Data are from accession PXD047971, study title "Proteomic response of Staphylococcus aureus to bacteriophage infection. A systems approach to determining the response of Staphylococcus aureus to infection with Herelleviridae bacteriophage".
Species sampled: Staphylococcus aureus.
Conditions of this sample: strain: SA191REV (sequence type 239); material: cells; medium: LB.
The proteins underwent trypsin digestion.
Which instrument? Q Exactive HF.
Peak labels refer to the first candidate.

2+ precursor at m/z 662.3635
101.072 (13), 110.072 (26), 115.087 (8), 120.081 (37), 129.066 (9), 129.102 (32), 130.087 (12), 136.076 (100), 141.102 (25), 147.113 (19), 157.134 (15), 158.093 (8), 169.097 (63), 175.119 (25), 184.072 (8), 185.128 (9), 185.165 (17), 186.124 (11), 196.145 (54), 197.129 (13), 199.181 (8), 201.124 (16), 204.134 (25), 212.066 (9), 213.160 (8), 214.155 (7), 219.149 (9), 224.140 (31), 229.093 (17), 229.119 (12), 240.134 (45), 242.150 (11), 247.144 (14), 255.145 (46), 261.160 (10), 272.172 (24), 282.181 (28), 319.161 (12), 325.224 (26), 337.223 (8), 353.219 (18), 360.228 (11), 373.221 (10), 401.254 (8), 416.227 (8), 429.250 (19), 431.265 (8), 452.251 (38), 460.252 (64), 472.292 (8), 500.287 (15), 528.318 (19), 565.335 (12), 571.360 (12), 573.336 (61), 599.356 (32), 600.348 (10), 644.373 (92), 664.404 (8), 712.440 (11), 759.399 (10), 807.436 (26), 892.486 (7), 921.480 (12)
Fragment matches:
101.072: a1
129.102: y1-H2O
130.087: y1-NH3
147.113: y1
186.124: y2-H2O
204.134: y2
214.155: a2
224.140: b2-H2O
242.150: b2
319.161: y3
337.223: b3-H2O
452.251: b4
565.335: b5
664.404: b6
759.399: y7
892.486: b8
Best candidate: QLLD[Dehydrated]IVNNLDGK (85%); alternatively another sequence or form (15%)
Mods: dehydration on D4
Chemical formula: C58H98N16O19
Theoretical neutral mass: 1322.7194 Da
Explained intensity: 18%
Backbone bonds with an ion: 8 of 11
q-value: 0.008
Precursor neutral mass: 1322.712 Da
Order taken from the database: Q1-L2, L3-D4